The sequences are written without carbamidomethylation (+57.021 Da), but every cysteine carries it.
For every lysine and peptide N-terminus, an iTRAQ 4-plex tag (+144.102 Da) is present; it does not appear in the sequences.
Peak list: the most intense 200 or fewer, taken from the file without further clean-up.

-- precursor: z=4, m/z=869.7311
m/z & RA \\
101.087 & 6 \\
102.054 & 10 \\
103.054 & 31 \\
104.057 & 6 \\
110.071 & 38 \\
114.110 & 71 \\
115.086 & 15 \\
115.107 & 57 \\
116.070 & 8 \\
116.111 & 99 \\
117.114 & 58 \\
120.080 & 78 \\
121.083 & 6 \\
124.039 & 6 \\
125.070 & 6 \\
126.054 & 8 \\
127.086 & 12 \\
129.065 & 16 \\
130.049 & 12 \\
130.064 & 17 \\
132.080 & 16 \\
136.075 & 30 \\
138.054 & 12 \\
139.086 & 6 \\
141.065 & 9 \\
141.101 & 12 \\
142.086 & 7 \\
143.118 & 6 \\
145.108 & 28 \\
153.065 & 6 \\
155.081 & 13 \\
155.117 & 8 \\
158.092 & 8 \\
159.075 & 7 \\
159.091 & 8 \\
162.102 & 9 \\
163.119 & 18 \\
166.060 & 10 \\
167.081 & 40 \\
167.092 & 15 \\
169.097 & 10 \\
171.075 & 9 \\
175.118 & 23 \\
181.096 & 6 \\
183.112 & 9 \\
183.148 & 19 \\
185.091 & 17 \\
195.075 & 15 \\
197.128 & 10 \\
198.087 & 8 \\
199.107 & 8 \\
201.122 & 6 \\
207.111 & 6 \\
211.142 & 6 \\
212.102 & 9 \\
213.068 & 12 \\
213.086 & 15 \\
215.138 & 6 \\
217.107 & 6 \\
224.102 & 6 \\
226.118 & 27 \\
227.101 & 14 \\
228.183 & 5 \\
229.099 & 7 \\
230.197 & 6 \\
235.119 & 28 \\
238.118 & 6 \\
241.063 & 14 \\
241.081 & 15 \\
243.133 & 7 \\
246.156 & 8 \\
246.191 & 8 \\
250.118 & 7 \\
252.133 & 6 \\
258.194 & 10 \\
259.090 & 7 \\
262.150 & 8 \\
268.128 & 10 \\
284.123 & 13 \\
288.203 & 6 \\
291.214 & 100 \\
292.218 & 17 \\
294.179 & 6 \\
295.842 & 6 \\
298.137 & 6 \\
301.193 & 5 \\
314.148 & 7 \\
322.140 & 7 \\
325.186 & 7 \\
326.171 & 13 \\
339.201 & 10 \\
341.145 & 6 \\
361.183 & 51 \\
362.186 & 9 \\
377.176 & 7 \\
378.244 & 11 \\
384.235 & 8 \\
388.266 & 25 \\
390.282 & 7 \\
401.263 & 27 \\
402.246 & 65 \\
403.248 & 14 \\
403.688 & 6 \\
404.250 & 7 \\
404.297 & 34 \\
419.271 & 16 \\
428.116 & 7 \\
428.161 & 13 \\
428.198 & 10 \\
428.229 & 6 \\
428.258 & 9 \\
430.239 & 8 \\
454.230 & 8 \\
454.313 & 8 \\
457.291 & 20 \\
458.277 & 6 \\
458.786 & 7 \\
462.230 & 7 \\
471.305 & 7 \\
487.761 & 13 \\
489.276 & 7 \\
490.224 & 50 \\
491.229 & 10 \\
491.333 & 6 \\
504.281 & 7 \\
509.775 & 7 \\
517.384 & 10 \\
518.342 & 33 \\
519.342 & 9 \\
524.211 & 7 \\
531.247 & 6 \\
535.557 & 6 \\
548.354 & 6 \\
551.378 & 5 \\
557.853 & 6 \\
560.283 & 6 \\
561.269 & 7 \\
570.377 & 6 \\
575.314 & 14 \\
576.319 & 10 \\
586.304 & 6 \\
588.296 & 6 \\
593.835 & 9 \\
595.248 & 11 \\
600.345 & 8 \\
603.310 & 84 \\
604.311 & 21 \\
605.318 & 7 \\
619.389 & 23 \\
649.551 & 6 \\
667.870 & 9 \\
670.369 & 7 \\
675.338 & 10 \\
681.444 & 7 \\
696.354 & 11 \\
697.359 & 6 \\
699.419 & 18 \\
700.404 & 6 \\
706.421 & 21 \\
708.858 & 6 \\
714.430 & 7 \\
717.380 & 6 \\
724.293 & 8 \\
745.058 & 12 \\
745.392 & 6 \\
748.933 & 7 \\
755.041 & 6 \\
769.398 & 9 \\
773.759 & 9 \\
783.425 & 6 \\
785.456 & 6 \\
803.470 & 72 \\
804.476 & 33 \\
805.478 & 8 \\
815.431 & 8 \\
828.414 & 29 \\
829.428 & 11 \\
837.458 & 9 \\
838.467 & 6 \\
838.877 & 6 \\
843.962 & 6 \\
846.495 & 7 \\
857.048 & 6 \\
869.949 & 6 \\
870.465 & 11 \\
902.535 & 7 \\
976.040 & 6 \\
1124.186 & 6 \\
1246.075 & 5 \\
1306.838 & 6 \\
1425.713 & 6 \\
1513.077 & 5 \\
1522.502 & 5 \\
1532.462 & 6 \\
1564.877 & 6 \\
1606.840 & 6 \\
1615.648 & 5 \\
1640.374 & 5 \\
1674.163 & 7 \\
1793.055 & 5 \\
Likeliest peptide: TDELPQLVTLPHPNLHGPEILDVPSTVQK, highly likely, 90%
Calculated mass: 3474.8966 Da
Source protein: Fibronectin (FN1, P02751)
Protein positions: 2082-2110
Stretches of unproven order: P5-Q6, L7-E19, I20-D22
Peaks accounted for:
mz,ion
102.054,imm E
110.071,imm H
114.110,reporter ion
115.107,reporter ion
116.111,reporter ion
117.114,reporter ion
145.108,whole tag
246.156,b_1
284.123,int(GPE)
291.214,y_1
292.218,y_1+i
301.193,y_4-H2O^2
325.186,int(PNL)
339.201,int(LPQ)
361.183,b_2
362.186,b_2+i
401.263,y_2-H2O
419.271,y_2
462.230,a_3
490.224,b_3
491.229,b_3+i
518.342,y_3
519.342,y_3+i
575.314,a_4
576.319,a_4+i
603.310,b_4
604.311,b_4+i
605.318,b_4+2i
619.389,y_4
696.354,int(PHPNLH)
697.359,int(PHPNLH)+i
706.421,y_5
745.058,b_19^3
745.392,b_19^3+i
785.456,y_6-H2O
803.470,y_6
804.476,y_6+i
805.478,y_6+2i
828.414,b_6
902.535,y_7

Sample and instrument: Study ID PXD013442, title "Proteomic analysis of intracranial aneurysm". The sample is from Homo sapiens. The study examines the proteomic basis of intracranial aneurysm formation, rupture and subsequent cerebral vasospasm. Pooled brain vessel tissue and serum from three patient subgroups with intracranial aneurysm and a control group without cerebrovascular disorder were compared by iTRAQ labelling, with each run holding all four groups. Conditions of this sample: material: brain vessel tissue; groups in itraq mix: control and three intracranial aneurysm subgroups (pooled). Enzymatic digestion was performed using trypsin. The instrument was LTQ Orbitrap, and the fragmentation method was HCD.